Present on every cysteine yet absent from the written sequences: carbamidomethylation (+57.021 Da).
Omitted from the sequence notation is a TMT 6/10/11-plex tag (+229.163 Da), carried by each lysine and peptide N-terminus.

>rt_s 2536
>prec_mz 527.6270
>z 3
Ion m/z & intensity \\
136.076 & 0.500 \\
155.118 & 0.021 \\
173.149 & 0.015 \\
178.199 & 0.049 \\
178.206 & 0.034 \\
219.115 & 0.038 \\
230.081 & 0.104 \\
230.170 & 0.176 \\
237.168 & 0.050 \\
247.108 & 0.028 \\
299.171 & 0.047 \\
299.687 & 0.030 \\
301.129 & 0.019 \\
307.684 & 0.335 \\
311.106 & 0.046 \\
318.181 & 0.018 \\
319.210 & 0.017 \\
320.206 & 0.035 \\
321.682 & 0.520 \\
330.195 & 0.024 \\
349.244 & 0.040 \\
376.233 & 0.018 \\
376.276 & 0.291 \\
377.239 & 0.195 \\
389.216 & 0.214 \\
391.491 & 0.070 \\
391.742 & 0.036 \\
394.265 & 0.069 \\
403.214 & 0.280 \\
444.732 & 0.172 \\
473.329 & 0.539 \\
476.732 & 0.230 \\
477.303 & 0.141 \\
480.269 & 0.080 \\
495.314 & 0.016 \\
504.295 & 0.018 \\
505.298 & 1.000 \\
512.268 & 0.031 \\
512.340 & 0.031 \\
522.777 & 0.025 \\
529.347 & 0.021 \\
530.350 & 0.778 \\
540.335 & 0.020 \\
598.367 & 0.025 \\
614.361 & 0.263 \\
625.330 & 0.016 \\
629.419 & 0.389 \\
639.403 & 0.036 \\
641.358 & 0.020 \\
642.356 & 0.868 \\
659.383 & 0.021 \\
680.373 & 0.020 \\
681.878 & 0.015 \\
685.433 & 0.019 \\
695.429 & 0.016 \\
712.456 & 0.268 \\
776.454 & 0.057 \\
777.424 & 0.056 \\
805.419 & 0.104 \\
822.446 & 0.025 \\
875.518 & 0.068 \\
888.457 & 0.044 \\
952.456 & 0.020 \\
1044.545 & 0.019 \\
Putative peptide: FQHYM[Oxidation]VGPK
Confidence: 99%
Lower-ranked matches: none
Calculated monoisotopic mass: 1579.8587 Da | Explained intensity: 80% | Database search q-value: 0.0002 | Protein match: Indolethylamine N-methyltransferase (Inmt, P40936) | Protein's organism: Mus musculus | Observed mass: 1579.859 Da | Stretches of unproven order: none
Identified fragments: 136.076 (Y immonium); 230.170 (cleaved tag); 237.168 (y2^2); 301.129 (int(HY)); 311.106 (int(YM[Oxidation])); 321.682 (b3^2); 349.244 (a1); 376.276 (y1); 377.239 (b1); 403.214 (b4^2); 473.329 (y2); 476.732 (b5^2); 477.303 (a2); 505.298 (b2); 512.340 (y3-H2O); 530.350 (y3); 614.361 (a3); 625.330 (b3-NH3); 629.419 (y4); 642.356 (b3); 712.456 (y5-CH4SO); 776.454 (y5); 777.424 (a4); 805.419 (b4); 875.518 (y6-CH4SO); 888.457 (b5-CH4SO); 952.456 (b5); 1044.545 (b7-CH4SO)

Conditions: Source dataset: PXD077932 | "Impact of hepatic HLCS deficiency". The sample under study is from Mus musculus. Conditions of this sample: run type: fraction series; material: liver; genotype: Hlcs floxed; time: 24 h fasted; tmt mix: eGFP-injected control and iCre-injected Hlcs liver knockout; fraction: 10. Peptides were generated by digestion with trypsin. For these measurements the instrument was Orbitrap Fusion Lumos and fragmentation was done by HCD.